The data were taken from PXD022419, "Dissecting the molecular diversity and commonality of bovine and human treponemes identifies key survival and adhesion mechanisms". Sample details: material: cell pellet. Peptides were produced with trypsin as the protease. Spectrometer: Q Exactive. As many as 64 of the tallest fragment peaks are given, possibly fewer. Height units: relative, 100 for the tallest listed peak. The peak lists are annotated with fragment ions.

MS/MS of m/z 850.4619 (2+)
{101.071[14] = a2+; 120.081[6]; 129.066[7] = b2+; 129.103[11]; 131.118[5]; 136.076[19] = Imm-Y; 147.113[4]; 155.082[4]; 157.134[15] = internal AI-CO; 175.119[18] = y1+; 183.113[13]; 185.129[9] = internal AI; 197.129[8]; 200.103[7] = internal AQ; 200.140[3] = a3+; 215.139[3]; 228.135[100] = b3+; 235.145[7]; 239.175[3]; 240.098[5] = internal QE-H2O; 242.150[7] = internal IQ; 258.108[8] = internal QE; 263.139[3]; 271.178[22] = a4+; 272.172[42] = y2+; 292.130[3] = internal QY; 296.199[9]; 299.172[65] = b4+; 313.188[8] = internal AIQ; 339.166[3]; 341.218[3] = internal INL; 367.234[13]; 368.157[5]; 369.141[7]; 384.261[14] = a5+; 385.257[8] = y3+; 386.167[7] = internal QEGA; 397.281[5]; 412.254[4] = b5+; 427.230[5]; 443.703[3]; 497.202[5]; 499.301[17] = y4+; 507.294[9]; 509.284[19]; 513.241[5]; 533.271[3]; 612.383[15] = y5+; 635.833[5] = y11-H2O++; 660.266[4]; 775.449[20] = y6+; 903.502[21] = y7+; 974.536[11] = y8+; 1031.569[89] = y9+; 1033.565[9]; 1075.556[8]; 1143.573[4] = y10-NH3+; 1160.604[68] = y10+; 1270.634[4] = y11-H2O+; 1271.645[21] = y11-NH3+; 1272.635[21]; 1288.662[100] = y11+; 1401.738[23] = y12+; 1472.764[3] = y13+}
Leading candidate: AGVAIQEGAQYINLPR, probability 0.99
Elemental formula: C75H122N22O23; Calculated mass: 1698.9053 Da; Intensity explained: 80%; Bond coverage: 14 of 15; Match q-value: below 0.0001